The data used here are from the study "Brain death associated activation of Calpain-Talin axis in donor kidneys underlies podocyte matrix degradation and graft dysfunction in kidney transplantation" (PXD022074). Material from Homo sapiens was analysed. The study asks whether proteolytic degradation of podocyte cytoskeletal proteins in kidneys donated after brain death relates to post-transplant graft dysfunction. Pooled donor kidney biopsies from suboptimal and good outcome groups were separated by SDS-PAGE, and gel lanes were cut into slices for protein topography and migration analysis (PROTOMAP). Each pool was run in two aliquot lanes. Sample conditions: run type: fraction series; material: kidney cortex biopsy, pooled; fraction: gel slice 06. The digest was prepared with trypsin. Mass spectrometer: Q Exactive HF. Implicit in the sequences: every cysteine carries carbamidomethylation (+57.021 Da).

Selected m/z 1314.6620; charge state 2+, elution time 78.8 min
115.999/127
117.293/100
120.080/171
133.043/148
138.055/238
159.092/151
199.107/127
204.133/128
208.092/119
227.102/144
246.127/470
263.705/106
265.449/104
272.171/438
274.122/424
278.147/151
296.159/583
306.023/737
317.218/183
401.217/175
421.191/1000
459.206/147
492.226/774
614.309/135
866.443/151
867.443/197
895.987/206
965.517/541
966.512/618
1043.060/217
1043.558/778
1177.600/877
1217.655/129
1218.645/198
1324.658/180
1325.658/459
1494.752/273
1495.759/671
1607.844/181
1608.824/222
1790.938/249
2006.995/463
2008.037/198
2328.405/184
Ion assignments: 272.171 -> y2 +PR, 866.443 -> y8, 965.517 -> y9 +V, 1177.600 -> y11 +PD, 1324.658 -> y12 +F, 1494.752 -> y14 +GL, 1607.844 -> y15 +I, 274.122 -> b2 +CL, 421.191 -> b3 +F, 492.226 -> b4 +A, 133.043 -> a1, 246.127 -> a2, 199.107 -> int. PE-CO, 227.102 -> int. PE, 120.080 -> imm(F), 966.512 -> y9 isotope
Peptide call: CLFAMPETAIGLFPDVGGGYFLPR, 0.90
Molecular formula: C123H182N28O32S2; Monoisotopic mass: 2627.2916 Da; Error: +6.8 ppm; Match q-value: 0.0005; Protein: 3-hydroxyisobutyryl-CoA hydrolase, mitochondrial (HIBCH, Q6NVY1); Protein positions: 163-186; Residues the ladder does not order: C1-L2, M5-A9, G11-L12, P14-D15, G17-L22, P23-R24